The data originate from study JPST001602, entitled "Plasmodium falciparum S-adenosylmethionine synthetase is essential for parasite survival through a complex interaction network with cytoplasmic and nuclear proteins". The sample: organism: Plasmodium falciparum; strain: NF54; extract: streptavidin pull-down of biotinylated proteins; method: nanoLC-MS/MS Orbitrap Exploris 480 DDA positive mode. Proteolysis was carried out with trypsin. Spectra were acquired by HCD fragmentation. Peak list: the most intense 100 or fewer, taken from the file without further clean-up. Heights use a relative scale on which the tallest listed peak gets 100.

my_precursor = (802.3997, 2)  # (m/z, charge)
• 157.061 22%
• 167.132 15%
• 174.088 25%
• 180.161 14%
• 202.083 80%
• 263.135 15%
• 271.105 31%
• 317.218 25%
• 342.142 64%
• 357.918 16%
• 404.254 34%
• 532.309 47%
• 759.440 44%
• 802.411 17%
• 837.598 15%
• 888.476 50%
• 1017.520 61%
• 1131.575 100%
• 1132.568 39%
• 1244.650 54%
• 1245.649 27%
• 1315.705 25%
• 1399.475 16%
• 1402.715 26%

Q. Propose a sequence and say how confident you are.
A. NSSALNEEQVQSGIK [0.99]

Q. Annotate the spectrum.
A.
m/z 317.218: y3
m/z 404.254: y4
m/z 532.309: y5
m/z 759.440: y7
m/z 888.476: y8
m/z 1017.520: y9
m/z 1131.575: y10
m/z 1244.650: y11
m/z 1315.705: y12
m/z 1402.715: y13
m/z 202.083: b2
m/z 271.105: b3-H2O
m/z 342.142: b4-H2O
m/z 174.088: a2
m/z 1245.649: y11 M+1

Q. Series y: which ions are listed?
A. y3, y4, y5, y7, y8, y9, y10, y11, y12 and y13.